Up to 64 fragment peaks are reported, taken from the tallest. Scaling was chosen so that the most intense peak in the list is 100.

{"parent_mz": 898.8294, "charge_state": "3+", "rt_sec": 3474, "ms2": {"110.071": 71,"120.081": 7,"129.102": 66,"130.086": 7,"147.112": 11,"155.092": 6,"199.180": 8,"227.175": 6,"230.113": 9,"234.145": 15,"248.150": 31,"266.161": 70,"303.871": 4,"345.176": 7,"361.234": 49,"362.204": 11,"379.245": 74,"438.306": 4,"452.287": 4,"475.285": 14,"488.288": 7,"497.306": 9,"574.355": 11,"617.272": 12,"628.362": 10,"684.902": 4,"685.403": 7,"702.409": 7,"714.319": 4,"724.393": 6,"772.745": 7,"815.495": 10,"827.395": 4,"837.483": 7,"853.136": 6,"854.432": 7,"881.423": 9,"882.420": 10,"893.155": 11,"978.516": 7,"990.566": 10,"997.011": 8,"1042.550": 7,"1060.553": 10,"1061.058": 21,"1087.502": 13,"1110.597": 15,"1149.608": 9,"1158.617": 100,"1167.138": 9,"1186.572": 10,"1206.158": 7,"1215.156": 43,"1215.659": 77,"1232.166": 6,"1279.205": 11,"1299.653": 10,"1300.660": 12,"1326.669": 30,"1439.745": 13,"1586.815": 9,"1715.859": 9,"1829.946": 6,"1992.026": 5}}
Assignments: 147.11: y1 | 234.15: y2 | 362.20: y3 | 475.29: y4 | 574.36: y5 | 702.41: y6 | 815.50: y7 | 1326.67: y11 | 1439.75: y12 | 1586.82: y13 | 1715.86: y14 | 1992.03: y16 | 1060.55: y17++ | 1158.62: y19++ | 772.75: y19+++ | 1215.16: y20++ | 1279.21: y21++ | 853.14: y21+++ | 266.16: b2 | 379.25: b3 | 628.36: b10++ | 684.90: b11++ | 1061.06: b17++ | 1110.60: b18++ | 1167.14: b19++ | 129.10: y1-H2O | 130.09: y1-NH3 | 345.18: y3-NH3 | 1149.61: y19-H2O++ | 1206.16: y20-H2O++ | 248.15: b2-H2O | 361.23: b3-H2O | 893.16: prec-NH3+++ | 199.18: II-CO internal | 227.18: II internal | 438.31: KIPV internal | 488.29: PVKY internal | 110.07: H immonium | 120.08: F immonium | 1215.66: y20++ M+1
Candidate peptides:
#1 HKIPVKYLEFISEC[Carbamidomethyl]IIQVLQSK and a sodium ion in place of a proton (+21.982 Da), position not fixed by the fragments - probable
From protein: Myoglobin (MB, P02144)
Organism: Homo sapiens
Precursor neutral mass: 2693.466 Da

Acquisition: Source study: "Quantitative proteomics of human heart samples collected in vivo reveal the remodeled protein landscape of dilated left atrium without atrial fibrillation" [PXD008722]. Sample organism: Homo sapiens. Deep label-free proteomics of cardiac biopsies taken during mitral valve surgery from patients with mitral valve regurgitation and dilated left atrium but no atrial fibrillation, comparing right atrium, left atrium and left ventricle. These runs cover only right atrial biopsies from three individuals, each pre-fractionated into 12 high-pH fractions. Recorded for this sample: material: right atrium biopsy; clinical group: mitral valve regurgitation; fraction: 8. Enzymatic digestion was performed using trypsin. Instrument = Q Exactive; fragmentation = HCD.